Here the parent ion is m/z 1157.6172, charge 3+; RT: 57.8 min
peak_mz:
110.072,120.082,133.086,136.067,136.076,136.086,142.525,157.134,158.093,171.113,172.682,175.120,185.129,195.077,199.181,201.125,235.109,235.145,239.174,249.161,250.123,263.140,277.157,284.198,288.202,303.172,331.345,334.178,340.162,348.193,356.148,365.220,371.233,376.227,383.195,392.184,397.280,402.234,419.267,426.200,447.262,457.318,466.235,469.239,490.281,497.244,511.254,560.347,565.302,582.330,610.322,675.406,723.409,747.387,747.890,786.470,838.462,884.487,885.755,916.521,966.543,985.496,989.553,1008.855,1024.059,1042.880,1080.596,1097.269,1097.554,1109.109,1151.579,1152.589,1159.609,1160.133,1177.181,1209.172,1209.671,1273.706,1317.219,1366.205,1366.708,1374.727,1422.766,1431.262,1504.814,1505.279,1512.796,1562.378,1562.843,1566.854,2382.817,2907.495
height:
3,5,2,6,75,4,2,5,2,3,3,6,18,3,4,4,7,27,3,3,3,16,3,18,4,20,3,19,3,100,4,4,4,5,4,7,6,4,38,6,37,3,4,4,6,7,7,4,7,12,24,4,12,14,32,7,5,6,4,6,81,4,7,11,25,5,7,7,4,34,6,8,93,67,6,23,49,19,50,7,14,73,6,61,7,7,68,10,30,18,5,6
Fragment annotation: y1 +R 175.120, y2 +L 288.202, y4 +MA 490.281, y8 989.553, y16++ 966.543, y17++ +D 1024.059, y18++ +L 1080.596, y19++ +G 1109.109, y21++ +VT 1209.172, y22++ +E 1273.706, y23++ +S 1317.219, y24++ +D 1374.727, y25++ +L 1431.262, y26++ +Y 1512.796, b2 +LA 185.129, b3 +Y 348.193, b4 +V 447.262, b5 +Y 610.322, b6 +L 723.409, y1-NH3 158.093, y24-NH3++ 1366.205, y25-NH3++ 1422.766, a2 157.134, a4 419.267, a5 582.330, internal-GL 171.113, internal-VT 201.125, internal-AY 235.109, internal-YV-CO 235.145, internal-YL-CO 249.161, internal-YV 263.140, internal-YL 277.157, internal-AYV 334.178, internal-EKL 371.233, internal-VYL 376.227, internal-YLD 392.184, internal-AYVY 497.244, imm F 120.082, imm Y 136.076, y21++ M+1 1209.671, y24-NH3++ M+1 1366.708
Top hit: LAYVYLDSEVTGLDTRPFQLTVEKLEMALR
Assignment confidence: 99%
PTMs: none; Formula: C157H252N38O48S; Error: +3.8 ppm; Share of listed intensity explained: 66%; Bonds covered: 16 of 29; Protein: 1-aminocyclopropane-1-carboxylate synthase-like protein 1 (ACCS, Q96QU6); Protein positions: 210-239; Protein's organism: Homo sapiens; Order taken from the database: L1-A2, V10-T11, T15-V22, E23-E26, M27-A28

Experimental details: Sampled organism(s): Homo sapiens. Digest: trypsin. Fragmentation used: HCD.